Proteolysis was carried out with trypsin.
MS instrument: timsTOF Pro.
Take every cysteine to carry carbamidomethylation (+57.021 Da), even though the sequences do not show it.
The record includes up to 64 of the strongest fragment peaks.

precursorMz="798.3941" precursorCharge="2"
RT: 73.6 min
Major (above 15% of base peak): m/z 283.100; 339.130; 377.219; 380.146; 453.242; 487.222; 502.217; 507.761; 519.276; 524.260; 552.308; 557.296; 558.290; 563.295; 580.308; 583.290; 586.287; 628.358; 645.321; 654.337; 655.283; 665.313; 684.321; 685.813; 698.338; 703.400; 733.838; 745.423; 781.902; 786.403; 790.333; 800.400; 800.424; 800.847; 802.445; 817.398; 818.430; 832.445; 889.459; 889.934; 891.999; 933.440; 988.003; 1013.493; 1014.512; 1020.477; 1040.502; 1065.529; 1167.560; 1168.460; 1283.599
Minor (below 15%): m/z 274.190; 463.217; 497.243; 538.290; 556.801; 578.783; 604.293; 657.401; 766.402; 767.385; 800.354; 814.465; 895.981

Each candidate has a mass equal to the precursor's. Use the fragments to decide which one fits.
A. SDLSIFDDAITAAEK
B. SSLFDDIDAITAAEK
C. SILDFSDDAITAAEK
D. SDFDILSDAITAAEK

The answer is SILDFSDDAITAAEK, option C. Looking at matched b and y ions, we get 4 for A, 3 for B, 7 for C and 3 for D.

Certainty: 99%
Matched peaks: y5 (519.276); y7 (703.400); y8 (818.430); y9 (933.440); y10 (1020.477); y11 (1167.560); y13^2+ (698.338); y8-18 (800.424); b5-18 (558.290); b6-18 (645.321)